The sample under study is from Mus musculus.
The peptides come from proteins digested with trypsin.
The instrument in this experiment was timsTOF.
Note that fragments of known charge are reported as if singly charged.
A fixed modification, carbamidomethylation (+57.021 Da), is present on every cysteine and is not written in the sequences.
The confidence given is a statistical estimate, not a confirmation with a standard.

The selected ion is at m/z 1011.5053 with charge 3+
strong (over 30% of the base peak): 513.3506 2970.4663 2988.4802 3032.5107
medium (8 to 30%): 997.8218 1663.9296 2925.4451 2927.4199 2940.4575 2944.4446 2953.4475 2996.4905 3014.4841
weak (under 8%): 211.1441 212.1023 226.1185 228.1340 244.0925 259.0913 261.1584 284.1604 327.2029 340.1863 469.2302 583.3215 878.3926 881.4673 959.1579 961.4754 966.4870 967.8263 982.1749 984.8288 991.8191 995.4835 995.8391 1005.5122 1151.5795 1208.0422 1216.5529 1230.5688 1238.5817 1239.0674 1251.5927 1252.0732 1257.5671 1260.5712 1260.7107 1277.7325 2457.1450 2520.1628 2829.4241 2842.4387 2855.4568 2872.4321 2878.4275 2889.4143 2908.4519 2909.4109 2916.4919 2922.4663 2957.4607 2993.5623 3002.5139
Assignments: y4 (513.3506), y11 (1277.7325), y14 (1663.9296), b24 (2520.1628), y15-NH3++ (881.4673), b24-NH3++ (1252.0732), precursor (3032.5107)
Proposed sequence: DGSASGTTLLEALDCILPPTRPTDKPLR and a calcium ion in place of two protons (+37.947 Da), position not fixed by the fragments
Probability: 0.40